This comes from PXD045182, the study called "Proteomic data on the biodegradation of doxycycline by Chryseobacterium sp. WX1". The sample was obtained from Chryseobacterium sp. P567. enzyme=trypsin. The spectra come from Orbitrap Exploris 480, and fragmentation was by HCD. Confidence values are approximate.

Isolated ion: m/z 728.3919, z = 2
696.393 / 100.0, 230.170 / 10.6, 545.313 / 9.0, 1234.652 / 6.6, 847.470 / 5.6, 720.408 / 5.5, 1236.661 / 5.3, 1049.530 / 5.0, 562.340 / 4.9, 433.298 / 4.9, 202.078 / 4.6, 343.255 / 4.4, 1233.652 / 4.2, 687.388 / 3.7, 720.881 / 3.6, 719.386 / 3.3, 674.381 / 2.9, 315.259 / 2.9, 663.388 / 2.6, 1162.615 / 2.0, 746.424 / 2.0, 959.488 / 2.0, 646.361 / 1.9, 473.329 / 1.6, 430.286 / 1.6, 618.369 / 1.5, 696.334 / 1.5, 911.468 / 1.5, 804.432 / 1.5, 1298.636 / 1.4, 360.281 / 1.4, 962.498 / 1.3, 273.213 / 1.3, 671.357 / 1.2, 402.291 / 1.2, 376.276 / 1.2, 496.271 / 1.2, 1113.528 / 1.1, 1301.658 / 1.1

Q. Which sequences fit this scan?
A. [+229.1629]-LSDTM[+15.9949]TEGK[+229.1629]
Match confidence: secure

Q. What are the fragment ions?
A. whole tag 230.170, a1 315.259, b1 343.255, y1 376.276, a2 402.291, b2 430.286, y2 433.298, b3 545.313, y3 562.340, a4 618.369, b4 646.361, y4 663.388, parent-CH4SO^2+ 696.393, parent-H2O^2+ 719.386, y5-CH4SO 746.424, y6-CH4SO 847.470, y6 911.468, b7-CH4SO 959.488, y7-CH4SO 962.498, y8-CH4SO 1049.530, y8 1113.528

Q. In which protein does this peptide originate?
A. Dihydrolipoamide acetyltransferase component of pyruvate dehydrogenase complex (EG352_01970, A0AAD0YTG7, Chryseobacterium indologenes), residues 10 to 18; it is shared, with other genes numbering 5.